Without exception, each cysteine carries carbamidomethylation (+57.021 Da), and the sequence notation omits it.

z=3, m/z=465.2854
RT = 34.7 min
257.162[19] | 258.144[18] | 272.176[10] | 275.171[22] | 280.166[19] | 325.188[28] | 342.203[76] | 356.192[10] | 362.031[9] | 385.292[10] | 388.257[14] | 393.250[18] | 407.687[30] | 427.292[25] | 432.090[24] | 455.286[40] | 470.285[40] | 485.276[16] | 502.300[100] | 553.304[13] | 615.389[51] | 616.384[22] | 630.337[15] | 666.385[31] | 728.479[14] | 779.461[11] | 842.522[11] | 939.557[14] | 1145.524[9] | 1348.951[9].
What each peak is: y2 275.17; y3 388.26; y4 502.30; y5 615.39; y6 728.48; y7 842.52; y8 939.56; y8^2 470.29; b3 342.20; b4 455.29; b6 666.39; b7 779.46; y2-18 257.16; y2-17 258.14; y4-17 485.28; a4 427.29; IPN internal 325.19; NIQ internal 356.19
Interpretation: IIDIPNLINIQK
Confidence: almost certain
Modified residues: none
Monoisotopic mass: 1392.8341 Da
Mass error: +0.2 ppm
Bonds covered: 8 of 11
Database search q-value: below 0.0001
Neutral mass: 1392.834 Da
Order not shown by the fragments: I1-D3, Q11-K12

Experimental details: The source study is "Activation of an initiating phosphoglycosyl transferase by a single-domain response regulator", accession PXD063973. Biological source: Myxococcus xanthus DK 1622. Experimental condition: strain: DK1622 background; material: cells. The peptides come from proteins digested with trypsin. Acquisition details: instrument Orbitrap Exploris 480, fragmentation HCD.